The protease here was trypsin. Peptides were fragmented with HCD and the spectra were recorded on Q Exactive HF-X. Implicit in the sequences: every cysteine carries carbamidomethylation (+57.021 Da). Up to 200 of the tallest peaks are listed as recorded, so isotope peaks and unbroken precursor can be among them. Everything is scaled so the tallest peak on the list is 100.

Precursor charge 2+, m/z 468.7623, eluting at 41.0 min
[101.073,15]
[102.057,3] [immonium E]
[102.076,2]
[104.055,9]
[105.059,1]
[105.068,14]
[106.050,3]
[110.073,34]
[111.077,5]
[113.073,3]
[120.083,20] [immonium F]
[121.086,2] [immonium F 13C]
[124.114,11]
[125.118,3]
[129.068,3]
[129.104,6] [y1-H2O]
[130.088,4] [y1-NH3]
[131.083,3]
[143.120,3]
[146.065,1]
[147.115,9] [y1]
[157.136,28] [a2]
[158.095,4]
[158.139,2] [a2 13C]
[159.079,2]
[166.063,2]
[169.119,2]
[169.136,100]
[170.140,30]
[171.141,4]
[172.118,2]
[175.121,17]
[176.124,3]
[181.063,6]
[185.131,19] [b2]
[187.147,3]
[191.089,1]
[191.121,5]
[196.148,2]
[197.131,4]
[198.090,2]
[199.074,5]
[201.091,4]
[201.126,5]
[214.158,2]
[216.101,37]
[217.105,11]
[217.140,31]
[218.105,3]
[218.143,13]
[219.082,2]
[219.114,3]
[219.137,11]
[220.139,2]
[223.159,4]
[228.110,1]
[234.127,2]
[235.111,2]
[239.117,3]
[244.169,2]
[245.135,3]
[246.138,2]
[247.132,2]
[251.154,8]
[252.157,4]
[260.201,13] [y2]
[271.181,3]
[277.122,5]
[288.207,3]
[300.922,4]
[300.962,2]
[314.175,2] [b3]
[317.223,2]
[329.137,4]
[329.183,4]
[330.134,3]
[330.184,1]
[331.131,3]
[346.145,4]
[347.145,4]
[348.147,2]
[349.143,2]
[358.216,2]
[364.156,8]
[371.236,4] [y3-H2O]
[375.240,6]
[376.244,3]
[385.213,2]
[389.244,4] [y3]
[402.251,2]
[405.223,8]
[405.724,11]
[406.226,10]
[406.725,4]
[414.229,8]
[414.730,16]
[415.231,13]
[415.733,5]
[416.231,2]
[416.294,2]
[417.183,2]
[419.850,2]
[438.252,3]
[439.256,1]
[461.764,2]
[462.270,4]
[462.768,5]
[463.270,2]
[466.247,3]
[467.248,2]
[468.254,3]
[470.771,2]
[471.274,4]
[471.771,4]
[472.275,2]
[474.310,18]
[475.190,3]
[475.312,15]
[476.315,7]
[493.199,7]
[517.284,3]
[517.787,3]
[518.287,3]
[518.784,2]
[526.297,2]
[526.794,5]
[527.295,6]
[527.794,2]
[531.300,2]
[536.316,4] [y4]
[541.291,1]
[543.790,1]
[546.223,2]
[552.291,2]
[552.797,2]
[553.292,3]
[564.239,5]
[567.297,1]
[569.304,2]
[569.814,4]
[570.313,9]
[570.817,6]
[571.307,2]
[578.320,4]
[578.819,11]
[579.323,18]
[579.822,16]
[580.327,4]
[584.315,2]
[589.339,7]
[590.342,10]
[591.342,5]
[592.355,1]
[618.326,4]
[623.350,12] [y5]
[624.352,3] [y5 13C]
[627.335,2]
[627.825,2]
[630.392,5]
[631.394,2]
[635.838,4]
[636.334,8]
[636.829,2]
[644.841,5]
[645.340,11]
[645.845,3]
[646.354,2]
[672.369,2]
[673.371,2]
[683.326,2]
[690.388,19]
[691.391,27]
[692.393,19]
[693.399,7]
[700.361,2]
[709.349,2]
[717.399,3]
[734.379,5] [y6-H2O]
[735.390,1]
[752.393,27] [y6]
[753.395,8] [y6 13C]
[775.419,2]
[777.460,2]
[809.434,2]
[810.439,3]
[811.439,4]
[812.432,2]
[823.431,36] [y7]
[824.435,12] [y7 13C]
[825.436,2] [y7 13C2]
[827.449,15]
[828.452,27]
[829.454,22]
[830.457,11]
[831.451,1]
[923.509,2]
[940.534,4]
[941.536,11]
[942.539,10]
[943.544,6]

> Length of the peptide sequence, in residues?
Peptide length = 8 residues.

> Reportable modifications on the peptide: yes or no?
No, there is none to report.

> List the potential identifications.
IAESFEIK
Estimated probability: 99%
Apparently also in the isolation window: LMSQLHTDVSLR, charge 3, m/z 467.26; its peaks: 175.12: y1, 245.14: b2, 288.21: y2, 375.24: y3, 474.31: y4, 589.34: y5, 690.39: y6, 827.45: y7, 940.53: y8